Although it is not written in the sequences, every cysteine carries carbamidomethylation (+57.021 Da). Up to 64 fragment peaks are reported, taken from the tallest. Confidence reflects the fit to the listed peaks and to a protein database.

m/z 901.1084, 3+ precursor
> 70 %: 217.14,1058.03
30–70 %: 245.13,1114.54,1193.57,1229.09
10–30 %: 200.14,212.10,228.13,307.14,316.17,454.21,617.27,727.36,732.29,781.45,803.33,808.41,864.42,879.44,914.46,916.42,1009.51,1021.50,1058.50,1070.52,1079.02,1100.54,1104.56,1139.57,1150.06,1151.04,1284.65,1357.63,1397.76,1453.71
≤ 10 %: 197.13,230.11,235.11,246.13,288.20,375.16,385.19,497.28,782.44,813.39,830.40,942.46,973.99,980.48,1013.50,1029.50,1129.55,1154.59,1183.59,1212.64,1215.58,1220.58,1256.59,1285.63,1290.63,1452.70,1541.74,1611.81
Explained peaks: 200.14 is QV-CO internal, 212.10 is ASA-H2O internal, 217.14 is a2, 228.13 is QV internal, 230.11 is ASA internal, 245.13 is b2, 307.14 is y2, 316.17 is b3, 385.19 is b4-H2O, 454.21 is y3, 617.27 is y4, 732.29 is y5, 803.33 is y6, 864.42 is y15^2+, 916.42 is y7, 1021.50 is y18^2+, 1029.50 is y8, 1070.52 is y19-NH3^2+, 1079.02 is y19^2+, 1100.54 is y9, 1114.54 is y20^2+, 1150.06 is y21^2+, 1193.57 is y22^2+, 1215.58 is y10, 1220.58 is y23-NH3^2+, 1229.09 is y23^2+, 1285.63 is y24^2+
Call: MLASAADSQVGGREIDAILADYFCK
Probability: 0.90
Elemental formula: C116H185N31O39S2 | Intensity explained: 59% | Cleavages seen: 17 of 24 | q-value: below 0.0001

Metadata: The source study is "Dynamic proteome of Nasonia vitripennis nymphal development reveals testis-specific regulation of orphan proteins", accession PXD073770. The sample was obtained from Nasonia vitripennis. Protease for the digest: trypsin. Mass spectrometer: Q Exactive HF.